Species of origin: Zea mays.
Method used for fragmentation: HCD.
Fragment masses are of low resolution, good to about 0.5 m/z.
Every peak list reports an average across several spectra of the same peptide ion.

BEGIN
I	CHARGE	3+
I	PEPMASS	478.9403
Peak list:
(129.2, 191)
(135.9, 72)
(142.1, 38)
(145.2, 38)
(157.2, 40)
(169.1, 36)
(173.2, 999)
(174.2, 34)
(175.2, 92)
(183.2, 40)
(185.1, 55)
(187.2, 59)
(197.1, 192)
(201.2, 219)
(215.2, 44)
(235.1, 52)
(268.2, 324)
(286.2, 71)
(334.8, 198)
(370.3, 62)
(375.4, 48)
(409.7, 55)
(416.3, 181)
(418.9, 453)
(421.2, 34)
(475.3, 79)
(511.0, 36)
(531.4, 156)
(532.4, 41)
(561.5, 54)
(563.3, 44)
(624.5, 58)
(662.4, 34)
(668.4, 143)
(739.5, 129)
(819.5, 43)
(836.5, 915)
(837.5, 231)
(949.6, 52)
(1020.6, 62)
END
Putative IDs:
1) TVLTALPAHDAAVR: 99%
Modified residues: none | Monoisotopic mass: 1433.7991 Da | Explained intensity: 76% | Order not fixed by the main ion series: T1-V2, A11-V13
Explained peaks:
157.2	y1-H2O
173.2	a2
175.2	y1
183.2	b2-H2O
201.2	b2
286.2	a3
334.8	y6^2
370.3	y7^2
375.4	b8-H2O^2
416.3	y4
418.9	y8^2
475.3	y9^2
511.0	y10^2
531.4	y5
532.4	y5 M+1
561.5	y11^2
668.4	y6
739.5	y7
819.5	y8-NH3
836.5	y8
837.5	y8 M+1
949.6	y9
1020.6	y10